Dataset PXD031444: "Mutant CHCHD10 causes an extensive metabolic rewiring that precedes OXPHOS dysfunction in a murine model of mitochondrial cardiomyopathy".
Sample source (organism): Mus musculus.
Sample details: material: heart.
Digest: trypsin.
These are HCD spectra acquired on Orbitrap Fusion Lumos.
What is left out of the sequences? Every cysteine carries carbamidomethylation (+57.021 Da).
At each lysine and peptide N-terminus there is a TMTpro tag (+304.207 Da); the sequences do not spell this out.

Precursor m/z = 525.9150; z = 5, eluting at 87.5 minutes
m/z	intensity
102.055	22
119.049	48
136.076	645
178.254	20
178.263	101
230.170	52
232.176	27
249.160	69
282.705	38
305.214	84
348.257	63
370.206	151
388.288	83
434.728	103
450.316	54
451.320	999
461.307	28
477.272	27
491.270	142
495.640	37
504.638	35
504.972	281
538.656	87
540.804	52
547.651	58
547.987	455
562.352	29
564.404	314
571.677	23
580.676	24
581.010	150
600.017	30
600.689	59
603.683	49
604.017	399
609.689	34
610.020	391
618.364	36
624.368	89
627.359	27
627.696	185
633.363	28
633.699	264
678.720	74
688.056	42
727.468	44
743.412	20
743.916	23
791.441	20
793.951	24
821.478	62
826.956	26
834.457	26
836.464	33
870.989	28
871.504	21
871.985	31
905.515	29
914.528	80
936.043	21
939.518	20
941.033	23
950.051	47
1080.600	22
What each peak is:
y1+	451.320
y2+	564.404
y2++	282.705
y3+	727.468
b3++	370.206
b4++	434.728
b5++	491.270
b6+	1080.600
b6++	540.804
b7+++	504.972
b8++	821.478
b8+++	547.987
b9+++	581.010
b10++	914.528
b10+++	610.020
b11++	950.051
b11+++	633.699
b12+++	688.056
b10-H2O++	905.515
b11-H2O++	941.033
int KE	562.352
imm(E)	102.055
imm(Y)	136.076
tag ion	305.214
Suggested sequence: RYDEIVKEVSAYIK - 0.99
PTMs: only the fixed ones; Elemental formula: C102[13C]21H200N22[15N]6O33; Calculated mass: 2624.5359 Da; Intensity explained: 68%; Organism: Mus musculus